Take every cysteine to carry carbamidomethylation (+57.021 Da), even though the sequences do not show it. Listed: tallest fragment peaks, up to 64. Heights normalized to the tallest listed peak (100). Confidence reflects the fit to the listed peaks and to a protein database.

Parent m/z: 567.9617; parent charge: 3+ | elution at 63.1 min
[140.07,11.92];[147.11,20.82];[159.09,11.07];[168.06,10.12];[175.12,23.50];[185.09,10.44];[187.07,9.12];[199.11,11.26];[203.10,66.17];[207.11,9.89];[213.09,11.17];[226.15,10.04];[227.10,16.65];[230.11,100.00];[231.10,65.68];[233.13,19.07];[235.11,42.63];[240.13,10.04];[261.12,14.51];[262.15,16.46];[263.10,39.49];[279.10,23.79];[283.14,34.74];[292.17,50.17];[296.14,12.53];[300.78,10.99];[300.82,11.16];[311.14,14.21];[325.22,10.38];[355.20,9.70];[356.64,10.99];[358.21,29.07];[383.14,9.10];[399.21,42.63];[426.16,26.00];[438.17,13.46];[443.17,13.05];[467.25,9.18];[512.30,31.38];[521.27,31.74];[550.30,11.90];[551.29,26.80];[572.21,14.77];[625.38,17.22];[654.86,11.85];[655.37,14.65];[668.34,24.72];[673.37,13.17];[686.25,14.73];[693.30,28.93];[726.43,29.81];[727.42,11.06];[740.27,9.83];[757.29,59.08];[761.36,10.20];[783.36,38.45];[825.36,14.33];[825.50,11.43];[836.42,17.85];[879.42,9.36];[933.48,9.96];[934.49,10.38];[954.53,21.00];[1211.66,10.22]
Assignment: TEYPEKEVTLIHSR (0.90)
PTMs: none; Precursor error: -5.9 ppm; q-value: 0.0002; Observed mass: 1700.863 Da; Order taken from the database: T1-E2, E5-K6
Interpreted peaks: 175.12 -> y1, 203.10 -> a2, 213.09 -> b2-H2O, 231.10 -> b2, 262.15 -> y2, 355.20 -> y6-NH3 2+, 399.21 -> y3, 512.30 -> y4, 625.38 -> y5, 654.86 -> y11 2+, 726.43 -> y6, 825.50 -> y7, 954.53 -> y8, 1211.66 -> y10

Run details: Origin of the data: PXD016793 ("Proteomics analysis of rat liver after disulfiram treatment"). Organism(s): Rattus norvegicus. Sample conditions: strain: Sprague-Dawley; material: liver; treatment: none (standard diet alone); dose: 0 mg/kg body weight; medium: standard diet; time: 12 weeks. Protease used: trypsin. Recorded with HCD fragmentation (instrument: Q Exactive).